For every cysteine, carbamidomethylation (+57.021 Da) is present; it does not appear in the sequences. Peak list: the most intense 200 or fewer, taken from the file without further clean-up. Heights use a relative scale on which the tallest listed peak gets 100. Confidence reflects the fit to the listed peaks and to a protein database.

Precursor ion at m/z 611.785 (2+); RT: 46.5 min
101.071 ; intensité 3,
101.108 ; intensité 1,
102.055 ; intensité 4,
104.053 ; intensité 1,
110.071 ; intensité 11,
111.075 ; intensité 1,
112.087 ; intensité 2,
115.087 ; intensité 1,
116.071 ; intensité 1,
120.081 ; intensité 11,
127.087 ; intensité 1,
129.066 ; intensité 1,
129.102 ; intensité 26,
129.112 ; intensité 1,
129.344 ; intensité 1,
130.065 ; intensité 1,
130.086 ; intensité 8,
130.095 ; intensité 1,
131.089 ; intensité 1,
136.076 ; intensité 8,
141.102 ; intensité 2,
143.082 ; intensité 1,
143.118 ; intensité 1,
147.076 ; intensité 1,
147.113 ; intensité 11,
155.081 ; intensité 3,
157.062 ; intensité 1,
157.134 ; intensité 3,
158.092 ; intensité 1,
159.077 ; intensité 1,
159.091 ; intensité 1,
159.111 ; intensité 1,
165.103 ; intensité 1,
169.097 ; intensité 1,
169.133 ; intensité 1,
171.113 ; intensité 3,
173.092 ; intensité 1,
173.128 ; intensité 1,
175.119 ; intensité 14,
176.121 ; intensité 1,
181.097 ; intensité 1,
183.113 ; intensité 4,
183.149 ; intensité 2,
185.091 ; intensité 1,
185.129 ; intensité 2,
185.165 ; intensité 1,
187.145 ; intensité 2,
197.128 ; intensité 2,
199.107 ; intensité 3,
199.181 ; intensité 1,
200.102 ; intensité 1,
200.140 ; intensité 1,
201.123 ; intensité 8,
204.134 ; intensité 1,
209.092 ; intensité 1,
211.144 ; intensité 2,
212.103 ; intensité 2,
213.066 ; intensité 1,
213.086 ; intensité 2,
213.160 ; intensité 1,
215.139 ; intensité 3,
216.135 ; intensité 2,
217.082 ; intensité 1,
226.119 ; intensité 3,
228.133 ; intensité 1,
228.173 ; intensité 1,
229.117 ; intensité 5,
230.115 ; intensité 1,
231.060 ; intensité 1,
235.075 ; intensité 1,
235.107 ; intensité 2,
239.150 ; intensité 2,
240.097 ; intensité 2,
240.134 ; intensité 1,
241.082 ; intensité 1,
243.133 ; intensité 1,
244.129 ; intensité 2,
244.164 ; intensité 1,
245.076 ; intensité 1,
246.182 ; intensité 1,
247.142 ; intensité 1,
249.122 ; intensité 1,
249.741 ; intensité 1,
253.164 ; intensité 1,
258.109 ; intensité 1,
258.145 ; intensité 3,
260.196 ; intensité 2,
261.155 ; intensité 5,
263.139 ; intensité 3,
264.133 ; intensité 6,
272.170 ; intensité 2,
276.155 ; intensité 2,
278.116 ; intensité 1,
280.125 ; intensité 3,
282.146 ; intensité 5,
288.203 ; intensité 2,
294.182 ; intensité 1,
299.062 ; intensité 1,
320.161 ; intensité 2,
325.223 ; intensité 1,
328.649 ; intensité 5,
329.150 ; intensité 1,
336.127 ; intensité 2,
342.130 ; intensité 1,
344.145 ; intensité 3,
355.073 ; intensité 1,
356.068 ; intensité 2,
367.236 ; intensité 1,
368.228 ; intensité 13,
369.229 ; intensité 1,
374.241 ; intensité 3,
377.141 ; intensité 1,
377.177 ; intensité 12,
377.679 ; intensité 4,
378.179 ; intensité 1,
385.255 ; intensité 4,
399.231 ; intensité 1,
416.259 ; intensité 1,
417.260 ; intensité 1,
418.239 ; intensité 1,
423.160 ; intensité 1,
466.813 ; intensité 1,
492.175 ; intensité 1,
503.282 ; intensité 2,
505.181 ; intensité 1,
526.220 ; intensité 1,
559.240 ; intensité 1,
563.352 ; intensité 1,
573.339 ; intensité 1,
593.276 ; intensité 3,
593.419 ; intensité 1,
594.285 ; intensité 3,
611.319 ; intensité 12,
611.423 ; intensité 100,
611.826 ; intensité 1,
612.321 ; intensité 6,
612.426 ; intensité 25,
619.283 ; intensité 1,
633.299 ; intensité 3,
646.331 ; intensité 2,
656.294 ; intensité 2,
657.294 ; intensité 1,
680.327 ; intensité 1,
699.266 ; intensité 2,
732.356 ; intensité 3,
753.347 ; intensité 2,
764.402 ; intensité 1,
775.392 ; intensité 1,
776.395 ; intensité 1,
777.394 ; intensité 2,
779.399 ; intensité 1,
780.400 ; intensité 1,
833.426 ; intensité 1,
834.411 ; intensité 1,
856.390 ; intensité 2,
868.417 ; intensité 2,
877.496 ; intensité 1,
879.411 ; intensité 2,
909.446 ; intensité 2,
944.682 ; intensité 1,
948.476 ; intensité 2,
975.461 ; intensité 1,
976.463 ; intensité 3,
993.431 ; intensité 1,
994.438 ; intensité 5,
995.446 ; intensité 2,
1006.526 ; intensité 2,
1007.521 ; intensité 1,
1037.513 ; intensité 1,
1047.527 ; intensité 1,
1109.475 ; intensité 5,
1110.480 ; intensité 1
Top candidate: IDDFNDELNK, 99%
Formula: C52H79N13O21 | Calculated monoisotopic mass: 1221.5513 Da | Matched intensity: 20% | Cleavages seen: 8 of 9 | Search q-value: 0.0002 | Protein's organism: Homo sapiens
Ions assigned: 129.102 = y1-H2O; 120.081 = Imm-F; 147.113 = y1; 130.086 = y1-NH3; 201.123 = a2; 1109.475 = y9; 261.155 = y2; 229.117 = b2; 994.438 = y8; 102.055 = Imm-E; 732.356 = y6; 344.145 = b3; 374.241 = y3; 879.411 = y7; 995.446 = y8 iso1; 503.282 = y4; 244.129 = y2-NH3; 1110.480 = y9 iso1; 492.175 = internal DDFN; 131.089 = y1-NH3 iso1; 101.108 = Imm-K

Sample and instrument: The biological source of the sample is Homo sapiens. Experimental condition: strain: VCaP; material: prostate cancer cell line. The digesting enzyme was trypsin. MS2 spectra: HCD, acquired on Q Exactive Plus.